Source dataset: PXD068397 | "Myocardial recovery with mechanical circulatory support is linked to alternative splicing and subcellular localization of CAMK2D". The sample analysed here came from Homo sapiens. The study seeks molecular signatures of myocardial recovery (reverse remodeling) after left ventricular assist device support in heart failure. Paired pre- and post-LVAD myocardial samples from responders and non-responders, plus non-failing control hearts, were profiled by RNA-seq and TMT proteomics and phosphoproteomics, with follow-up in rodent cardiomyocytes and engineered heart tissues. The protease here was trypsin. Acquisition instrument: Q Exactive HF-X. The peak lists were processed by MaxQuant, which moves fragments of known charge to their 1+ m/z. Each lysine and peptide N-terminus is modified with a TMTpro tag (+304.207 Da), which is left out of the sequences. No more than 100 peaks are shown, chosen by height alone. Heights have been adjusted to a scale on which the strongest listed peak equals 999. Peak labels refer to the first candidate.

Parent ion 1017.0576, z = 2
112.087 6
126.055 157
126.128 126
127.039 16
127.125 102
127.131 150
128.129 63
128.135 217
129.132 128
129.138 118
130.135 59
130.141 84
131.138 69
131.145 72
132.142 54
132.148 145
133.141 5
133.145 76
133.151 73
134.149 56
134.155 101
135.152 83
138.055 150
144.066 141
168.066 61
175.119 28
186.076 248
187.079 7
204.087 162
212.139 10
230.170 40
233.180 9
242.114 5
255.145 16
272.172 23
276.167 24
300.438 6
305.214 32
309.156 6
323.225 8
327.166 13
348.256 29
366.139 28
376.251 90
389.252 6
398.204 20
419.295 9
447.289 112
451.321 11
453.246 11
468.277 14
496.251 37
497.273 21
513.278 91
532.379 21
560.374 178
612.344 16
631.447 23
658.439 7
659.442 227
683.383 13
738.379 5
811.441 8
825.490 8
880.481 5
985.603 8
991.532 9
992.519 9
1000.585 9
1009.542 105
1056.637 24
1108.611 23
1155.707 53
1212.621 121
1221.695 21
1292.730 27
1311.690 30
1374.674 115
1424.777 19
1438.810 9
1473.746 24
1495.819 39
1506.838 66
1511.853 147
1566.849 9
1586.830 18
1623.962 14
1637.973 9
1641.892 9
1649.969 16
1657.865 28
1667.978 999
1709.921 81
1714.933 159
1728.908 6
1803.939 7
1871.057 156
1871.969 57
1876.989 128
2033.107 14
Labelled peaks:
* 175.119 = y1 +R
* 272.172 = y2 +P
* 513.278 = y5 +PGS
* 612.344 = y6 +V
* 683.383 = y7 +A
* 1009.542 = y10 +PTQ
* 1108.611 = y11 +V
* 1221.695 = y12 +L
* 1292.730 = y13 +A
* 376.251 = b1 +A
* 447.289 = b2 +A
* 560.374 = b3 +L
* 659.442 = b4 +V
* 1056.637 = b8
* 1155.707 = b9 +V
* 255.145 = y2-NH3
* 496.251 = y5-NH3
* 348.256 = a1
* 532.379 = a3
* 631.447 = a4
* 138.055 = HexNAc fragment oxonium
* 144.066 = HexNAc fragment oxonium
* 168.066 = HexNAc-2H2O oxonium
* 186.076 = HexNAc-H2O oxonium
* 204.087 = HexNAc oxonium
* 366.139 = HexHexNAc oxonium
* 1667.978 = Y0
* 1871.057 = Y1
* 2033.107 = parent
* 242.114 = PGS internal
* 309.156 = PTQ-H2O internal
* 327.166 = PTQ internal
* 398.204 = PTQA internal
* 497.273 = PTQAV internal
* 112.087 = immonium R-NH3
* 305.214 = tag ion
* 126.128 = reporter
* 127.125 = reporter
* 127.131 = reporter
* 128.129 = reporter
* 128.135 = reporter
* 129.132 = reporter
* 129.138 = reporter
* 130.135 = reporter
* 130.141 = reporter
* 131.138 = reporter
* 131.145 = reporter
* 132.142 = reporter
* 132.148 = reporter
* 133.141 = reporter
* 133.145 = reporter
* 133.151 = reporter
* 134.149 = reporter
* 134.155 = reporter
* 135.152 = reporter
* 187.079 = HexNAc-H2O oxonium isotope
Assignment: AALVPTQAVPGSPR with O-linked sugar of composition HexNAc1Hex1 (+365.132 Da); the site is not settled
Certainty: 90%